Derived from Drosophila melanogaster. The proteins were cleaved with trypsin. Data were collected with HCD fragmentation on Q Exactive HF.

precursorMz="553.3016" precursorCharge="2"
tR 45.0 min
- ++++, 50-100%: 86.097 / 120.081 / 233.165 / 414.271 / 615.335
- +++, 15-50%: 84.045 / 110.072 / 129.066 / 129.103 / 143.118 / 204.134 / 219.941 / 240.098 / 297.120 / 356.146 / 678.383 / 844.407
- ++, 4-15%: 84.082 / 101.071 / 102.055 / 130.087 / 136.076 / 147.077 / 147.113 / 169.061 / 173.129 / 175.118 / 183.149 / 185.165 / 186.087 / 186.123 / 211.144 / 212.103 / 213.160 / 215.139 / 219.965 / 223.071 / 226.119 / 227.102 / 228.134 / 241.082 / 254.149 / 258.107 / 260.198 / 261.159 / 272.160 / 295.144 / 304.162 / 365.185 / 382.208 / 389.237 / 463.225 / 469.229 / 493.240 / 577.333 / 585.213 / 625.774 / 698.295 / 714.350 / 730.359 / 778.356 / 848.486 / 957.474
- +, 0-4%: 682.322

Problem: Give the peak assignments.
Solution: 147.113 -> y1 +K, 204.134 -> y2 +G, 414.271 -> y4 +PI, 577.333 -> y5 +Y, 678.383 -> y6 +T, 848.486 -> y8 +GI, 258.107 -> b2 +EQ, 129.103 -> y1-H2O, 130.087 -> y1-NH3, 186.123 -> y2-H2O, 240.098 -> b2-H2O, 241.082 -> b2-NH3, 297.120 -> b3-H2O, 102.055 -> a1, 254.149 -> int GIT-H2O, 272.160 -> int GIT, 84.045 -> imm. E-H2O, 84.082 -> imm. K-NH3, 86.097 -> imm. L/I, 101.071 -> imm. Q, 136.076 -> imm. Y

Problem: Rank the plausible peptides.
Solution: EQGITYPIGK (90%)

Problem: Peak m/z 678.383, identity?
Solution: m/z 678.383 represents y6, namely the last 6 residues (TYPIGK), charge 1+.

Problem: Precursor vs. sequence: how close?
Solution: Since the calculated m/z is 553.2980, the error works out to +6.4 ppm.

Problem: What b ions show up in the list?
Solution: b2.